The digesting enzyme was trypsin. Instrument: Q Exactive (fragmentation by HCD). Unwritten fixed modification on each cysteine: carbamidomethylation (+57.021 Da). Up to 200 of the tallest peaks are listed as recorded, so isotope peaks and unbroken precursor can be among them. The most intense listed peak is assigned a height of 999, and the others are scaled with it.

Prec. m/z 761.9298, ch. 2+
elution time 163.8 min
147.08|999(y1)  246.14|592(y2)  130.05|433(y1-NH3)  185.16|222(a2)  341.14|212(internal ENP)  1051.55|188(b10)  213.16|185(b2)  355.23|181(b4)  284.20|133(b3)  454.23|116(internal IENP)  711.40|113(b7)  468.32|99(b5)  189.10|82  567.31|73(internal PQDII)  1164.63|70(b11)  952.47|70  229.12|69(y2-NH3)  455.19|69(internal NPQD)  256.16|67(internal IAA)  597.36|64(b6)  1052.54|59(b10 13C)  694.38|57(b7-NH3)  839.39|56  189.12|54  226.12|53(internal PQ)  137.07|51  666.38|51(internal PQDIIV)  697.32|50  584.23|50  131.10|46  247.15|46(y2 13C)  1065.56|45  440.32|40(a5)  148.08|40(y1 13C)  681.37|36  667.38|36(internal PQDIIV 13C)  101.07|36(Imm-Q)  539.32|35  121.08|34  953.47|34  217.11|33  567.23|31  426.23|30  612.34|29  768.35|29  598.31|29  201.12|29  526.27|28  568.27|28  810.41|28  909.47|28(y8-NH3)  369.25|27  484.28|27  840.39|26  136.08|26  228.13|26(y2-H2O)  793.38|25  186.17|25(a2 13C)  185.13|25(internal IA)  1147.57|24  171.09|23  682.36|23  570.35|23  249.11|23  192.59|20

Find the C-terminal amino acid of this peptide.
Glutamine, written Q.

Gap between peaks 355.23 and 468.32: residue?
Gap: 113.09 | Match: leucine or isoleucine (L/I) | Residue mass: 113.08

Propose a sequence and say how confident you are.
- VIAAIENPQDIIVQ [very high, 99%]